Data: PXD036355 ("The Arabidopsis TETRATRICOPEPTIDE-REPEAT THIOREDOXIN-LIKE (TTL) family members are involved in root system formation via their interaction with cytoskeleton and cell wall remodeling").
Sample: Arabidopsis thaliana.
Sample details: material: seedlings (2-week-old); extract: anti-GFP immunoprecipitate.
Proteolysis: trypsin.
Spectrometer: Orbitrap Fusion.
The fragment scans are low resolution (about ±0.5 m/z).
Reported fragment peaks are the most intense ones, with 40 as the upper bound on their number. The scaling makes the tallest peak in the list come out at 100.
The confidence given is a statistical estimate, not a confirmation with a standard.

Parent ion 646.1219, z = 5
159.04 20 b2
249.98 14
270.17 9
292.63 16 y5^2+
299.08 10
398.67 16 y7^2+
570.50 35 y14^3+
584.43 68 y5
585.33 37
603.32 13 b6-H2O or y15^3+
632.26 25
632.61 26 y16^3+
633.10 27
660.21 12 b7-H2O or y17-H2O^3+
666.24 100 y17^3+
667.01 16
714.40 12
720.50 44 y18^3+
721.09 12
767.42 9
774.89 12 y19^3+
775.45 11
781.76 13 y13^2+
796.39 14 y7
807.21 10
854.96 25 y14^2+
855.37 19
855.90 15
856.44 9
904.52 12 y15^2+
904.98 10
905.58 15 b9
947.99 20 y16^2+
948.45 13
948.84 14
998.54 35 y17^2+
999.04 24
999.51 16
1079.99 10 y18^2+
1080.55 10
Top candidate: ASTDFVGLNYYTSVFSNH[Carbamidomethyl]LEKPDPSKPR
Estimated probability: 0.15
Close rivals: ASTDFVGLNYYTSVFSNHLEK[Carbamidomethyl]PDPSKPR (confidence 0.15); ASTDFVGLNYYTSVFSNHLE[Carbamidomethyl]KPDPSKPR (confidence 0.05)